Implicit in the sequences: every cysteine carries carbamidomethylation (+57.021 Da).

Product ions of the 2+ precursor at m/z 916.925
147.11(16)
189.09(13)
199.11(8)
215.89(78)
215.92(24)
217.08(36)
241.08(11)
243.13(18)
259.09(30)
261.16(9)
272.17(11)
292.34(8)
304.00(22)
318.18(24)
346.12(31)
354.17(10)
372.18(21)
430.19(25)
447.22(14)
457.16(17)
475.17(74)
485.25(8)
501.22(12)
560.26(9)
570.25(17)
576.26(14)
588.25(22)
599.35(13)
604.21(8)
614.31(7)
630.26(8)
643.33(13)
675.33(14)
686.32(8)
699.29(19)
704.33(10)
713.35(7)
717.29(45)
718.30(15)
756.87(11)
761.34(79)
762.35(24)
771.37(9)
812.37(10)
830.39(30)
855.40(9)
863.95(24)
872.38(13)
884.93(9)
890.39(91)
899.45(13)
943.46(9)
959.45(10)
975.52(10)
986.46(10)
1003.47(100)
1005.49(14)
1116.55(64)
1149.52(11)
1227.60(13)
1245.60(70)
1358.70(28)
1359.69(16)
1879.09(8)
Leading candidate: SEEEIEIIEGQEEGNK 0.99
Chemical formula: C75H121N19O34
Bonds covered: 14 of 15
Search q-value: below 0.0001
Residues whose order the peaks leave open: S1-E2
Fragment annotation: 147.11 (y1), 261.16 (y2), 318.18 (y3), 447.22 (y4), 576.26 (y5), 704.33 (y6), 761.34 (y7), 890.39 (y8), 1003.47 (y9), 1116.55 (y10), 1245.60 (y11), 217.08 (b2), 346.12 (b3), 475.17 (b4), 588.25 (b5), 717.29 (b6), 830.39 (b7), 943.46 (b8), 430.19 (y4-NH3), 686.32 (y6-H2O), 872.38 (y8-H2O), 1227.60 (y11-H2O), 457.16 (b4-H2O), 570.25 (b5-H2O), 699.29 (b6-H2O), 812.37 (b7-H2O), 189.09 (a2), 241.08 (EE-H2O internal), 243.13 (EI internal), 259.09 (EE internal), 354.17 (EEI-H2O internal), 372.18 (EEI internal), 501.22 (EEEI internal)

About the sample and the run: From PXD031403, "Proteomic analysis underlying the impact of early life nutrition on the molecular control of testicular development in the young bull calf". Biological source: Bos taurus. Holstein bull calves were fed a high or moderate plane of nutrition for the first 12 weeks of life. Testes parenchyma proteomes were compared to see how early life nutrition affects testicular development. Experimental condition: material: testes parenchyma. The protein sample was treated with trypsin for digestion. Spectra were acquired by HCD fragmentation; the instrument was Q Exactive.